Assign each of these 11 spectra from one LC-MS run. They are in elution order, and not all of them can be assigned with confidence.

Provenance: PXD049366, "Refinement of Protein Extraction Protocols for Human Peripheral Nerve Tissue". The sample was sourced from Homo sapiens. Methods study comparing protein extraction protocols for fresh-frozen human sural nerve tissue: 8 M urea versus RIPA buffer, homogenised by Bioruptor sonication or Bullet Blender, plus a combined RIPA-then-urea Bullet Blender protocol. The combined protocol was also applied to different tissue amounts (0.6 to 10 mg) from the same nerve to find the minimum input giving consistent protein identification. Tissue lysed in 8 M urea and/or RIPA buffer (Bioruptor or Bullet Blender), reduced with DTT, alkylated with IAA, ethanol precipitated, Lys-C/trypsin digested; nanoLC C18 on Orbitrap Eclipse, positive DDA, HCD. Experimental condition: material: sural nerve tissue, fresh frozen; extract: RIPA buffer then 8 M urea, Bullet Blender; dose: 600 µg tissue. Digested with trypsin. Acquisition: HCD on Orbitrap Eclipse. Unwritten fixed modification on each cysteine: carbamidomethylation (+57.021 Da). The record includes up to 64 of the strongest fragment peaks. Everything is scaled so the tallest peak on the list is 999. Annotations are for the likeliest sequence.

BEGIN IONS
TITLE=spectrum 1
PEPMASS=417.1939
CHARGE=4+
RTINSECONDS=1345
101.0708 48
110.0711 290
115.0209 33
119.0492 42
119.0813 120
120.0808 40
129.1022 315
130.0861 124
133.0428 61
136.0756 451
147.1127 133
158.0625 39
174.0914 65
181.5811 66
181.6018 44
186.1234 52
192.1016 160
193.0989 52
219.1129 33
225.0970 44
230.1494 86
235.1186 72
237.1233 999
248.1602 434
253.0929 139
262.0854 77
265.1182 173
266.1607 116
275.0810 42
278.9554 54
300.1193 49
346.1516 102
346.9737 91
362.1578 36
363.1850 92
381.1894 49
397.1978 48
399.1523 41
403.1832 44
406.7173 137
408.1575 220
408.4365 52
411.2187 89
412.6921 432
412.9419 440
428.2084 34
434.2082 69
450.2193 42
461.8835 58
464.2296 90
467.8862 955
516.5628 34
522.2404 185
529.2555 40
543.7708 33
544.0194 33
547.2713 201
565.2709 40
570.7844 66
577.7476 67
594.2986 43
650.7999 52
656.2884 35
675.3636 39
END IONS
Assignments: y1 (147.1127), y2 (248.1602), y3 (363.1850), y4 (450.2193), y5 (547.2713), y6 (675.3636), y7²⁺ (406.7173), y8²⁺ (464.2296), y10²⁺ (570.7844), y11²⁺ (650.7999), y12³⁺ (467.8862), y13³⁺ (522.2404), b2 (265.1182), y1-H2O (129.1022), y1-NH3 (130.0861), y2-H2O (230.1494), y5-H2O (529.2555), a2 (237.1233), prec-H2O⁴⁺ (412.6921), int. DH-CO (225.0970), int. DH (253.0929), int. TC (262.0854), int. HK (266.1607), int. CN (275.0810), int. PSN[Deamidated] (300.1193), int. DHK (381.1894), imm(H) (110.0711), imm(C(cam)) (133.0428), imm(Y) (136.0756), prec-H2O⁴⁺+i (412.9419)
Candidate sequences:
1) TYTCNVDHKPSN[Deamidated]TK (secure, 99%)

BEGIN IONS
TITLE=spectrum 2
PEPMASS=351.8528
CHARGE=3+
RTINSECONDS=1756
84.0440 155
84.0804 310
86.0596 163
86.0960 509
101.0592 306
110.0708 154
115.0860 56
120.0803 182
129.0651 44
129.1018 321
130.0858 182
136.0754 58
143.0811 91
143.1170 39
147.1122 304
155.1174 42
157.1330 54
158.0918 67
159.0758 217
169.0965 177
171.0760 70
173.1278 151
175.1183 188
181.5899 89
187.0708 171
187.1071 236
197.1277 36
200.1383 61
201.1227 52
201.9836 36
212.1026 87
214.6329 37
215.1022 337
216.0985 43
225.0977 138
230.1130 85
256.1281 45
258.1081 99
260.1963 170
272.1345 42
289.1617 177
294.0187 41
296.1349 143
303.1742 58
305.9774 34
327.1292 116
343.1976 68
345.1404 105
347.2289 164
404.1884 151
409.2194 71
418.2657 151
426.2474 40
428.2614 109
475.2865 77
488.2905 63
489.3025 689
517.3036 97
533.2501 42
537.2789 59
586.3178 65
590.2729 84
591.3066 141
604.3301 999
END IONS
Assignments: y1 (175.1183), y2 (289.1617), y3 (404.1884), b2 (225.0977), b3 (296.1349), b4 (409.2194), b5 (537.2789), y1-NH3 (158.0918), y2-NH3 (272.1345), imm(Q-NH3) (84.0440), imm(L/I) (86.0960), imm(H) (110.0708)
Candidate sequences:
1) SHALQLN[Deamidated]NR (probable, 95%)

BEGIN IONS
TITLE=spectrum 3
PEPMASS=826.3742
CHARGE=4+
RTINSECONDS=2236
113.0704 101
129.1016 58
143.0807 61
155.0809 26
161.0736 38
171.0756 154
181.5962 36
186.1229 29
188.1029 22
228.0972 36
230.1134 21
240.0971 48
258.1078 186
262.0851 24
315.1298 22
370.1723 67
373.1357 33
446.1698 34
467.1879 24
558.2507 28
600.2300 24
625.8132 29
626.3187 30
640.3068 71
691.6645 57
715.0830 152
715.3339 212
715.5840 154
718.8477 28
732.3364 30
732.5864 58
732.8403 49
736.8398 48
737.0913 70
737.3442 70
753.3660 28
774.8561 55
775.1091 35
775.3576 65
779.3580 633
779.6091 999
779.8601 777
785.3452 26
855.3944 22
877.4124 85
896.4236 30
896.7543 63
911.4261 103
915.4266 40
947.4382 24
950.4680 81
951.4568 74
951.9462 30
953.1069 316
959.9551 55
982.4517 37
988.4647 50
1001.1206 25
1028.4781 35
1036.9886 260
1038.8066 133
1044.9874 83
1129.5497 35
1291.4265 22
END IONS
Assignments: no ion series assigned
Candidate sequences: unknown

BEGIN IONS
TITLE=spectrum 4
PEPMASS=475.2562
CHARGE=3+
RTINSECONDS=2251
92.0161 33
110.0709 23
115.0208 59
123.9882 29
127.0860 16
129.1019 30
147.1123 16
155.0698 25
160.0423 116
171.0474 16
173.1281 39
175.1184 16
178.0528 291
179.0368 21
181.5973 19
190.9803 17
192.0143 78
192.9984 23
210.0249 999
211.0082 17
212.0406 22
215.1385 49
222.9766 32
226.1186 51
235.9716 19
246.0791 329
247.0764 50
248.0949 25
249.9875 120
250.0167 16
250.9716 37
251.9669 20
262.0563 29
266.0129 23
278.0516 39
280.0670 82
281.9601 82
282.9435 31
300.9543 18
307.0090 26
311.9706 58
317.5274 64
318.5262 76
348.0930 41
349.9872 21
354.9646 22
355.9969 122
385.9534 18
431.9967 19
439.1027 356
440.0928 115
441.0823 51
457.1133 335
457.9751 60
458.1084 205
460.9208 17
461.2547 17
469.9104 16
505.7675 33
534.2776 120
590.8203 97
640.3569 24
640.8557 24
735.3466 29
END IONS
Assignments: y1 (147.1123), y9²⁺ (505.7675), y10²⁺ (534.2776), y11²⁺ (590.8203), y12²⁺ (640.3569), y1-H2O (129.1019), b2-H2O (226.1186), imm(H) (110.0709), y12²⁺+i (640.8557)
Candidate sequences:
1) [Carbamyl]-TVIGPDGHKEVTK (uncertain, 40%)

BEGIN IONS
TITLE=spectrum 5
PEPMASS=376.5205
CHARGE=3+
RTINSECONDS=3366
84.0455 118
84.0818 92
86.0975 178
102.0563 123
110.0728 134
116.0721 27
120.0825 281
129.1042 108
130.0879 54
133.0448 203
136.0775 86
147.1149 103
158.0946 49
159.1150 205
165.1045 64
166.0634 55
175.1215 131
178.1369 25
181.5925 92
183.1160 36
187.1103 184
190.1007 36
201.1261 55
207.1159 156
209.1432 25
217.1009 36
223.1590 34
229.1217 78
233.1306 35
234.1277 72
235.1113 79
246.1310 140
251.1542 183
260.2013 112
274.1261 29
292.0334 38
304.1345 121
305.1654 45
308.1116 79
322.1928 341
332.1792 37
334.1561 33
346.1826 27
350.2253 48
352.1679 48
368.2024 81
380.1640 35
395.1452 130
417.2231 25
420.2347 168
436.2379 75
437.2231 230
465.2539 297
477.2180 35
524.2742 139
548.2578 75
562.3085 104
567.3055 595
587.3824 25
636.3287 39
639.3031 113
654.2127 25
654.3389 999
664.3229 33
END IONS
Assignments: y1 (175.1215), y2 (322.1928), y3 (437.2231), b2 (251.1542), b3 (350.2253), b4 (465.2539), b4²⁺ (233.1306), b5 (562.3085), b6²⁺ (346.1826), y1-NH3 (158.0946), y2-NH3 (305.1654), y4-H2O (548.2578), a2 (223.1590), int. HVD (352.1679), imm(E-H2O) (84.0455), imm(L/I) (86.0975), imm(E) (102.0563), imm(H) (110.0728), imm(F) (120.0825)
Candidate sequences:
1) LHVDPEN[Deamidated]FR (secure, 98%)

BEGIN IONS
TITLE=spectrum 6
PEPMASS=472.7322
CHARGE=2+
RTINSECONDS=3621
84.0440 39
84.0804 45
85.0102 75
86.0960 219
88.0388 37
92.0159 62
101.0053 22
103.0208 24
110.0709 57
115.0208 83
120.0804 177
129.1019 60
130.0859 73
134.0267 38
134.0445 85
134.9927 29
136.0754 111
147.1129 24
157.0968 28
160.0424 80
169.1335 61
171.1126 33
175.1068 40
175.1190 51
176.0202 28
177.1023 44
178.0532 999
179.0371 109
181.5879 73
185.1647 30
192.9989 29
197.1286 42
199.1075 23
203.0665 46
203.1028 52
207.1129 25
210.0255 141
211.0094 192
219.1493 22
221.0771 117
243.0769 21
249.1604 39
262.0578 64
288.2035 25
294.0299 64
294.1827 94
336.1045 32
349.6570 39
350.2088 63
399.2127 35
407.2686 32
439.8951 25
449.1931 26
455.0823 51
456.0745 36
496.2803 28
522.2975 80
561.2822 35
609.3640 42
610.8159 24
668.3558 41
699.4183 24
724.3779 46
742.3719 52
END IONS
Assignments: y1 (134.0445), y2 (221.0771), y3 (336.1045), y4 (449.1931), y7 (742.3719), b2 (203.1028), b5 (496.2803), b6 (609.3640), b7 (724.3779), y2-H2O (203.0665), a2 (175.1068), imm(L/I) (86.0960), imm(D) (88.0388)
Candidate sequences:
1) TTPPVLDSD (favoured, 65%)

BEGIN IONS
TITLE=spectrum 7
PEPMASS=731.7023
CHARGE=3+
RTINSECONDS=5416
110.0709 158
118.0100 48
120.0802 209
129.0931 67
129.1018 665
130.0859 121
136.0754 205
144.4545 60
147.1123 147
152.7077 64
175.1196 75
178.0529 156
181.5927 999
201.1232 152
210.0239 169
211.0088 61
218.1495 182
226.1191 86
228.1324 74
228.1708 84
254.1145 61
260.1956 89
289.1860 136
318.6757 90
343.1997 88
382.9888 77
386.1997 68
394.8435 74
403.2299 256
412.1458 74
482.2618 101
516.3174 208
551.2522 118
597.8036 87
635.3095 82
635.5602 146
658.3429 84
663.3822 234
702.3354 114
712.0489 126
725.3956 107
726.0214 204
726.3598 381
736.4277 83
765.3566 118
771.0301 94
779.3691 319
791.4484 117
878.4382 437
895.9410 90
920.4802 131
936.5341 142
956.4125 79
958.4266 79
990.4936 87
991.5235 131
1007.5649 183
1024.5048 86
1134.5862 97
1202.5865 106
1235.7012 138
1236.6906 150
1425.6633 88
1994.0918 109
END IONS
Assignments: y1 (147.1123), y2 (218.1495), y3 (289.1860), y4 (403.2299), y5 (516.3174), y6 (663.3822), y7 (791.4484), y8 (920.4802), y11 (1202.5865), y12²⁺ (658.3429), b5 (551.2522), b7 (779.3691), b8 (878.4382), b9 (991.5235), b16²⁺ (895.9410), y1-H2O (129.1018), y1-NH3 (130.0859), y2-NH3 (201.1232), y4-NH3 (386.1997), prec-NH3³⁺ (726.0214), int. E[Dehydrated]GNE (412.1458), imm(H) (110.0709), imm(F) (120.0802), prec-NH3³⁺+i (726.3598)
Candidate sequences:
1) LGEHNIDVLE[Dehydrated]GNEQFINAAK (favoured, 80%)
2) LGEHNIDVLEGNE[Dehydrated]QFINAAK (outside chance, 5%)

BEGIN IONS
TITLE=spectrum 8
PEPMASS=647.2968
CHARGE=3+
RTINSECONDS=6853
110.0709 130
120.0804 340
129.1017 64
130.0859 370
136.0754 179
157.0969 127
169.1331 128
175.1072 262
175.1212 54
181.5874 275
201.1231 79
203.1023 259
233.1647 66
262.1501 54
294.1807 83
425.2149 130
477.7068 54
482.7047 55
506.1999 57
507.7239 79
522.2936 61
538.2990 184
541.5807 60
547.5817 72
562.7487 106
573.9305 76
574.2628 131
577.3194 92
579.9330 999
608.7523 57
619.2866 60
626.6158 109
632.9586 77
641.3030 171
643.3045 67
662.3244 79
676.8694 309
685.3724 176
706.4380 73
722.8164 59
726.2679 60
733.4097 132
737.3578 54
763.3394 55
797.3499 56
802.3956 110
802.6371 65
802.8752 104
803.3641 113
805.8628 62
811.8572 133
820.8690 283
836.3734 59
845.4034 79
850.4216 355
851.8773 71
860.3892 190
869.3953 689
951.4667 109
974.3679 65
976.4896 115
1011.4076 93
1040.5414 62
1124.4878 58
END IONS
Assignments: y1 (175.1212), y2 (262.1501), y3 (425.2149), y4 (538.2990), y5 (685.3724), y8 (976.4896), y10²⁺ (608.7523), y14²⁺ (820.8690), y14³⁺ (547.5817), y15²⁺ (869.3953), y15³⁺ (579.9330), b2 (203.1023), y13-H2O²⁺ (763.3394), y14-H2O²⁺ (811.8572), y15-H2O²⁺ (860.3892), a2 (175.1072), int. PPV (294.1807), int. PPVLD (522.2936), imm(F) (120.0804), imm(Y) (136.0754)
Candidate sequences:
1) TTPPVLDSDGSFFLYSR + a calcium ion in place of two protons (+37.947 Da) (site open) (probable, 90%)

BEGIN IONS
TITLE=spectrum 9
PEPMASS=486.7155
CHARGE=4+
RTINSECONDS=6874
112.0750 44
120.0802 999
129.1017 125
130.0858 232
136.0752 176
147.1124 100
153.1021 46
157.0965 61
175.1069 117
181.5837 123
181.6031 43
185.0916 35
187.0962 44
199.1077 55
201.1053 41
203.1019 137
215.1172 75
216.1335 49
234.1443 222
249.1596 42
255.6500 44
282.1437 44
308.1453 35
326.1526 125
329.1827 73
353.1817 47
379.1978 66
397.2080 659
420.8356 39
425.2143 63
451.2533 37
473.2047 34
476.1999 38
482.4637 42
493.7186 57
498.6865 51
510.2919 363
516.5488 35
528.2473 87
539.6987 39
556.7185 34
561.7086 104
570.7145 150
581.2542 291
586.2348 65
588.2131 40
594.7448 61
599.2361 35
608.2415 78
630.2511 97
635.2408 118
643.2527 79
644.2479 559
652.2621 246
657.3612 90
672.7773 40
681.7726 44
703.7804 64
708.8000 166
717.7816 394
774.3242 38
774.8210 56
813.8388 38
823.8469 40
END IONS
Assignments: no ion series assigned
Candidate sequences: unassigned

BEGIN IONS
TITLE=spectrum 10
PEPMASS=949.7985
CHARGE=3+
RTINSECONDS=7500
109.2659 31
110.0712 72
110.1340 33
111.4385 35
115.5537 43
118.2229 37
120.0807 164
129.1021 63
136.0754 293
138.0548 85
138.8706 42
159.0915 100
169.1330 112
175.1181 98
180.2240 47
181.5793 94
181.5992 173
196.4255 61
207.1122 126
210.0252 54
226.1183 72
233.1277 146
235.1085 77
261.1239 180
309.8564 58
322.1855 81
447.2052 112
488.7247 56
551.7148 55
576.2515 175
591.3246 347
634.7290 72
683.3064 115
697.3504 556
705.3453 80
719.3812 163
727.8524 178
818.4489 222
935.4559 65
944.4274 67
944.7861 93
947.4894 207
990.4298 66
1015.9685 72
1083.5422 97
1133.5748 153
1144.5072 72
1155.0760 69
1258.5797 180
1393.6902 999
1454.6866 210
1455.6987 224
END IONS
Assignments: y1 (175.1181), y2 (322.1855), y5 (591.3246), y6 (719.3812), y7 (818.4489), y8 (947.4894), y9 (1133.5748), y11 (1393.6902), y11²⁺ (697.3504), b2 (235.1085), b6 (683.3064), b11 (1258.5797), b13 (1454.6866), a2 (207.1122), int. QP (226.1183), int. PY-CO (233.1277), int. PY (261.1239), int. PYW (447.2052), imm(F) (120.0807), imm(Y) (136.0754), imm(W) (159.0915), b13+i (1455.6987)
Candidate sequences:
1) AYYN[Deamidated]GISLFNNPVPYWEVQPATFR (favoured, 80%)

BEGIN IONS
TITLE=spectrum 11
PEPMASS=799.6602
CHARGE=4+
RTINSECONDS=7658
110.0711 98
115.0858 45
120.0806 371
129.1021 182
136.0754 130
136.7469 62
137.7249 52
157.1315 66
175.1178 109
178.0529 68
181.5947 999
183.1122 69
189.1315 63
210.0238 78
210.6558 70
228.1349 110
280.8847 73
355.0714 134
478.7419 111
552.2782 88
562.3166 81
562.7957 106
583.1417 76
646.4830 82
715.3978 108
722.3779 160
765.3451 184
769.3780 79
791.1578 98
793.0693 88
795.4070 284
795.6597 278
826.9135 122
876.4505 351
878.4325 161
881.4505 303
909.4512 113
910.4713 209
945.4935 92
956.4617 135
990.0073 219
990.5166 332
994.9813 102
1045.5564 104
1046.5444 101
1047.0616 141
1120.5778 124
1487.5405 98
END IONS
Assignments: y1 (175.1178), y7 (881.4505), y13²⁺ (826.9135), y14²⁺ (876.4505), y16²⁺ (990.5166), y17²⁺ (1047.0616), y18²⁺ (1120.5778), b9 (956.4617), b9²⁺ (478.7419), b10²⁺ (552.2782), prec-NH3⁴⁺ (795.4070), imm(F) (120.0806), imm(Y) (136.0754), prec-NH3⁴⁺+i (795.6597)
Candidate sequences:
1) EVKGDLENAFLN[Deamidated]LVQCIQNKPLYFADR (favoured, 70%)
2) EVKGDLENAFLNLVQCIQNKPLYFADR picked at isotope +1 (outside chance, 10%)